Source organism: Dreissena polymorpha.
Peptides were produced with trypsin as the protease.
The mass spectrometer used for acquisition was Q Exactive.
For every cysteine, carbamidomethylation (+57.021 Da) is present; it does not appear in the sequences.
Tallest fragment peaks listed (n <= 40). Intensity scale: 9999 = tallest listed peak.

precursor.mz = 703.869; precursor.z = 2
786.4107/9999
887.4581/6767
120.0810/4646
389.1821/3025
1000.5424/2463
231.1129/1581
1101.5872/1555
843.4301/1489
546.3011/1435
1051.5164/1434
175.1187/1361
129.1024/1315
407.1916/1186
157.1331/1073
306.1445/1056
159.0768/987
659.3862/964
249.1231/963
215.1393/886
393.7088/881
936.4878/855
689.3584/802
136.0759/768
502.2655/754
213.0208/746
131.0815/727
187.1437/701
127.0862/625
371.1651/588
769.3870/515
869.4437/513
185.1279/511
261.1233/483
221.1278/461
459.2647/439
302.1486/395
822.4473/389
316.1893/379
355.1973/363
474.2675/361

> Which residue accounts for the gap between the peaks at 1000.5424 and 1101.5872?
Taking the difference yields 101.0448, in agreement with threonine (T), residue mass 101.0477.

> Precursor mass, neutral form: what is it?
In daltons, 1405.723, from (m/z − 1.00728) × 2.

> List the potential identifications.
SAFTITPGSEQIR
Match probability: 0.99
Could also be: none close

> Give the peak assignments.
786.4107 y7 | 887.4581 y8 | 120.0810 imm F | 389.1821 b4-H2O | 1000.5424 y9 | 231.1129 int FT-H2O | 1101.5872 y10 | 175.1187 y1 | 407.1916 b4 | 306.1445 b3 | 159.0768 b2 | 249.1231 int FT | 215.1393 int TI | 393.7088 y7(2+) | 689.3584 y6 | 502.2655 b5-H2O | 131.0815 a2 | 187.1437 int TI-CO | 769.3870 y7-NH3 | 869.4437 y8-H2O | 221.1278 int FT-CO | 316.1893 int TIT

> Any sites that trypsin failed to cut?
There are none.

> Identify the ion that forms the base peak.
m/z 786.4107, ion y7, the last 7 residues (PGSEQIR), charge 1+.

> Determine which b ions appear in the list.
b2, b3 and b4.

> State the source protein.
Aconitate hydratase, mitochondrial (DPMN_035060, A0A9D4RML8), residues 439 to 451 (shared; other genes: 1).